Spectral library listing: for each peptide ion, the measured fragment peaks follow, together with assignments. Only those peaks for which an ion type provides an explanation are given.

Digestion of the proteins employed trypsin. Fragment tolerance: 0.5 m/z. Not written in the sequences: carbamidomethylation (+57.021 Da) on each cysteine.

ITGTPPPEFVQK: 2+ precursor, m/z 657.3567
BEGIN PEAKS
187.2 : 5% a2
215.2 : 12% b2
254.3 : 3% b3-H2O
345.3 : 7% a4
355.2 : 23% b4-H2O
357.3 : 4% y3-NH3
373.2 : 36% b4
452.4 : 4% b5-H2O
470.5 : 3% b5
471.3 : 22% y8++
648.3 : 24% parent-H2O++
747.5 : 3% y6
844.5 : 13% y7
923.6 : 3% y8-H2O
941.6 : 100% y8
942.7 : 38% y8 iso1
1099.7 : 8% y10
END PEAKS
Estimated probability: 98%

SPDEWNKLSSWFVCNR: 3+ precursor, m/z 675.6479
BEGIN PEAKS
300.3 : 13% b3
348.3 : 4% y5++
429.3 : 17% b4
449.1 : 55% y3
450.3 : 8% y3 iso1
548.3 : 100% y4
549.2 : 23% y4 iso1
666.1 : 10% b11++
695.4 : 83% y5
696.5 : 14% y5 iso1
729.4 : 9% b6
739.5 : 6% b12++
857.6 : 13% b7
881.5 : 28% y6
921.0 : 4% y14++
968.6 : 19% y7
970.7 : 9% b8
1127.6 : 4% b10-NH3
1144.8 : 15% b10
1330.7 : 4% b11
END PEAKS
Estimated probability: 99%

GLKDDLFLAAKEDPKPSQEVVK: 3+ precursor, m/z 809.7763
BEGIN PEAKS
414.4 : 9% b4
506.5 : 17% y9++
529.5 : 7% b5
602.5 : 8% y5
642.6 : 11% b6
709.2 : 26% b13++
786.5 : 89% y7
787.6 : 44% y7 iso1
893.5 : 11% y16++
902.6 : 6% b8
973.8 : 9% b9
1011.6 : 100% y9
1012.8 : 31% y9 iso1
1044.9 : 14% b10
1126.8 : 6% y10
1417.0 : 44% b13
1417.8 : 32% b13 iso1
END PEAKS
Estimated probability: 99%